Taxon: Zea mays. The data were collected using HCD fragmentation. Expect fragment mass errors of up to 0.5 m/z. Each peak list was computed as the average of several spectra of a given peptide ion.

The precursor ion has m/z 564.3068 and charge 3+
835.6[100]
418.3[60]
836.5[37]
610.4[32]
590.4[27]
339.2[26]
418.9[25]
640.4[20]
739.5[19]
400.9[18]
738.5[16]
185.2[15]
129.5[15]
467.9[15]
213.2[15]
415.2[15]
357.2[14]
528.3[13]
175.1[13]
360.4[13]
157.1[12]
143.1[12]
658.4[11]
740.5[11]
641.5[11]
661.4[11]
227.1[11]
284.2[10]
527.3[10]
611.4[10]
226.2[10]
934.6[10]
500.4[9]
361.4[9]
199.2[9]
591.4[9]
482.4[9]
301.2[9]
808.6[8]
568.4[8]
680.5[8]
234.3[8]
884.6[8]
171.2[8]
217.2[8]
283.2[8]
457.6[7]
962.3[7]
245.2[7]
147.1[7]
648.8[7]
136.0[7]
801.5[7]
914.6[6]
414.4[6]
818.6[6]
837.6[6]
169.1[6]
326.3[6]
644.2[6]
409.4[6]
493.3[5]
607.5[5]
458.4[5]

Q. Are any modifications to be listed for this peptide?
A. No.

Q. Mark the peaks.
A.
- 175.1: y1 +R
- 482.4: y4 +HAV
- 610.4: y6 +GA
- 738.5: y7 +Q
- 835.6: y8 +P
- 418.3: y8(2+)
- 934.6: y9 +V
- 467.9: y9(2+)
- 301.2: b3 +QGD
- 658.4: b6 +MLL
- 157.1: y1-H2O
- 818.6: y8-NH3
- 169.1: b2-NH3
- 283.2: b3-H2O
- 284.2: b3-NH3
- 415.2: b4-NH3
- 527.3: b5-H2O
- 528.3: b5-NH3
- 640.4: b6-H2O
- 739.5: b7-H2O
- 611.4: y6 13C
- 641.5: b6-H2O 13C
- 740.5: b7-H2O 13C
- 836.5: y8 13C

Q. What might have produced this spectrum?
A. QGDMLLVVPQGAHAVR (high)

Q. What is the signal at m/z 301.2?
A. Assignment for m/z 301.2: b3, i.e. the first 3 residues (QGD), charge 1+.

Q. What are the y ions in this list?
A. y1, y4, y6, y7, y8 and y9.

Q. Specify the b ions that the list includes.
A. b3 and b6.